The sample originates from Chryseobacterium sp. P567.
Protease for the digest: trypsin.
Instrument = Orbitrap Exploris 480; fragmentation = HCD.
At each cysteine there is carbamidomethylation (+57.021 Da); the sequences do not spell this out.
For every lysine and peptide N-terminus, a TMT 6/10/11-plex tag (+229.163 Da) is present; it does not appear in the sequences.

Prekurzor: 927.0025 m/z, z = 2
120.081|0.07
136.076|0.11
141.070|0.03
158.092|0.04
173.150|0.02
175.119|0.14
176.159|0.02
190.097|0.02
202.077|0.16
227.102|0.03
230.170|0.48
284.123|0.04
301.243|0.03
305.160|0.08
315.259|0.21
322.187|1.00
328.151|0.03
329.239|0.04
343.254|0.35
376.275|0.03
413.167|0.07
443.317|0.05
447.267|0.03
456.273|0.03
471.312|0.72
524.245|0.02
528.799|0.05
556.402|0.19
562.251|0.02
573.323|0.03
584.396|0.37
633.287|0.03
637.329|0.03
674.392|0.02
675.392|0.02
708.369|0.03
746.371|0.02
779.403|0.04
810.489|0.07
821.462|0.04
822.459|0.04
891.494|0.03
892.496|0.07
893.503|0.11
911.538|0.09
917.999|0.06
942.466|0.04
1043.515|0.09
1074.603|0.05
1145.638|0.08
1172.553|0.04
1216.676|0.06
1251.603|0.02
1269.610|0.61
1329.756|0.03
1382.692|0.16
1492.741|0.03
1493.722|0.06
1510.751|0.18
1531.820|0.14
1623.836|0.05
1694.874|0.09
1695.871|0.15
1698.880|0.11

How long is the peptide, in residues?
14 residues.

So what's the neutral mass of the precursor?
With 1.00728 as the proton mass, (m/z − 1.00728) × 2 = 1851.990 Da.

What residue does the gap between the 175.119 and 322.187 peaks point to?
The gap is 147.068, which matches phenylalanine (F), residue mass 147.068.

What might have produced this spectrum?
IQLPETYAALSDFR - 99%

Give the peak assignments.
175.119 -> y1 | 322.187 -> y2 | 524.245 -> y4 | 637.329 -> y5 | 708.369 -> y6 | 779.403 -> y7 | 942.466 -> y8 | 1043.515 -> y9 | 1172.553 -> y10 | 1269.610 -> y11 | 1382.692 -> y12 | 1510.751 -> y13 | 343.254 -> b1 | 471.312 -> b2 | 584.396 -> b3 | 810.489 -> b5 | 911.538 -> b6 | 1074.603 -> b7 | 1145.638 -> b8 | 1216.676 -> b9 | 1329.756 -> b10 | 1531.820 -> b12 | 158.092 -> y1-NH3 | 305.160 -> y2-NH3 | 1251.603 -> y11-H2O | 1492.741 -> y13-H2O | 1493.722 -> y13-NH3 | 315.259 -> a1 | 443.317 -> a2 | 556.402 -> a3 | 917.999 -> parent-H2O^2+ | 227.102 -> internal PE | 328.151 -> internal PET | 562.251 -> internal PETYA | 633.287 -> internal PETYAA | 120.081 -> Imm-F | 136.076 -> Imm-Y | 230.170 -> tag ion

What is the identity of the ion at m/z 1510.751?
The peak at m/z 1510.751 is y13: the last 13 residues (QLPETYAALSDFR), charge 1+.